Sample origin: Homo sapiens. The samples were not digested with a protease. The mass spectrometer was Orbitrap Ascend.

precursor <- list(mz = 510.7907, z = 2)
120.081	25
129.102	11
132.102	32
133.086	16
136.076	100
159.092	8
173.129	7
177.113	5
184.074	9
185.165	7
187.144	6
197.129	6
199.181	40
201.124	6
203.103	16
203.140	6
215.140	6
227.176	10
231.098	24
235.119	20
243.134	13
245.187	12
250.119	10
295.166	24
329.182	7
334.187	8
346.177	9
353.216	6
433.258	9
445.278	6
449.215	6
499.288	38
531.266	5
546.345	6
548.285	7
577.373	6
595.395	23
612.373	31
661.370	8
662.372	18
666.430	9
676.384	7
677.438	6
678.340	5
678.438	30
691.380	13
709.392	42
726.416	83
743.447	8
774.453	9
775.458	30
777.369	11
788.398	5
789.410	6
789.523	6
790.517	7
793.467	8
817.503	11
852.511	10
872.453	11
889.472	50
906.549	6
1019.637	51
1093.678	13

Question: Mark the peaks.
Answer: y1 +L at 132.102, y2 +Y at 295.166, b3 +KEA at 329.182, b5 +GL at 499.288, b6 +L at 612.373, b7 +N at 726.416, b8 +Y at 889.472, b7-NH3 at 709.392, b8-NH3 at 872.453, imm. Y at 136.076

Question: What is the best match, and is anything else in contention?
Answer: KEAGLLNYL
Confidence: 0.90
Competing matches: TIVGQINYI 0.10
More than one peptide fits the precursor and some of the fragments.

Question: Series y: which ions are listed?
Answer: y1 and y2.